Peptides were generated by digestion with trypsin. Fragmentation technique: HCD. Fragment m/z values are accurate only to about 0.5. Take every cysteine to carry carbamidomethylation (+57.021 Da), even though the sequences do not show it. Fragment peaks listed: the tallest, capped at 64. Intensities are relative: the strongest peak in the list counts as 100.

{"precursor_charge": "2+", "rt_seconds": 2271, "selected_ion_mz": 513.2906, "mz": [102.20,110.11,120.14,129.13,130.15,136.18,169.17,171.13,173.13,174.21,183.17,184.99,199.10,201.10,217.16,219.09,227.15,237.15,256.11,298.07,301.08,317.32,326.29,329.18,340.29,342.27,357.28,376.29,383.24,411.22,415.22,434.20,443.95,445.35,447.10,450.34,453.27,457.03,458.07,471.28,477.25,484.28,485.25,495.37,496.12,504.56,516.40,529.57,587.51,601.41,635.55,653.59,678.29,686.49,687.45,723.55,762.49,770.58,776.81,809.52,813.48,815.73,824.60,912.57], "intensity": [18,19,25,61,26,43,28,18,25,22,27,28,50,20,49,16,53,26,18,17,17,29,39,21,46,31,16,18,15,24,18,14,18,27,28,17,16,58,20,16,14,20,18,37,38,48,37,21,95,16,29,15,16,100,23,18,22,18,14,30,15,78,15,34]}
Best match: LPEVAAQAAR
Certainty: 0.99
Theoretical neutral mass: 1024.5665 Da
Matched intensity: 30%
Backbone bonds with an ion: 6 of 9
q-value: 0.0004
Protein: Arginine--tRNA ligase (argS, Q9RRC4)
Location: 528-537
Taxon: Deinococcus radiodurans
Measured neutral mass: 1024.567 Da
Stretches of unproven order: P2-E3, A8-R10
Peak identities:
mz,ion
686.49,y(7)
587.51,y(6)
457.03,y(9)++
504.56,precursor-H2O++
340.29,b(3)
516.40,y(5)
912.57,y(9)
317.32,y(3)
445.35,y(4)
183.17,a(2)
687.45,y(7) isotope
762.49,b(8)-H2O